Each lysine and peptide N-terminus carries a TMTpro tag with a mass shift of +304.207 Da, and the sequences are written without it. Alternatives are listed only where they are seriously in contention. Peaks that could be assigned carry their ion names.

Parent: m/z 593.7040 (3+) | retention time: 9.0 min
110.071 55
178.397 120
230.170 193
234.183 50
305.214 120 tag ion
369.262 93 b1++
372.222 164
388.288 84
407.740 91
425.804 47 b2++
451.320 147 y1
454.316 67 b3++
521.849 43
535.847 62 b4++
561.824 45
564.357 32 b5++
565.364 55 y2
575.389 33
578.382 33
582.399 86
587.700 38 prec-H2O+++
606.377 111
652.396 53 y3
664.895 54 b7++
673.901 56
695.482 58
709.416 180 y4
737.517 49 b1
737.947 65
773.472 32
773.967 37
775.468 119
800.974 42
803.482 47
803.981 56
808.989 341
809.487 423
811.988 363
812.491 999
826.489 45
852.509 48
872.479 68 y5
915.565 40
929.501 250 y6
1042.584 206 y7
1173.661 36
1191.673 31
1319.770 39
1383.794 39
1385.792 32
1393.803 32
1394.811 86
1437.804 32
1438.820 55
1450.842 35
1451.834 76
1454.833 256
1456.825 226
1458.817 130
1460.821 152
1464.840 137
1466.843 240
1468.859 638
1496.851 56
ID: KIGYGSNK (confident)
Chemical formula: C62[13C]21H138N14[15N]6O21; Theoretical neutral mass: 1778.0872 Da; Mass error: +1.7 ppm; Explained intensity: 20%; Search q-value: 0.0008; From protein: Large ribosomal subunit protein eL32 (RPL32, P38061); Residues: 54-61; Specificity: one end was not made by the enzyme

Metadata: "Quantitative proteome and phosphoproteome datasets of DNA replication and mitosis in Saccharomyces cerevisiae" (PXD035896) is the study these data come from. The sample is from Saccharomyces cerevisiae. Experimental condition: strain: W303; material: cells; genotype: wild type; medium: YEPD (yeast extract, peptone, glucose); method: TMT isobaric labelling. Peptides were generated by digestion with trypsin. The peptide ions were fragmented by HCD.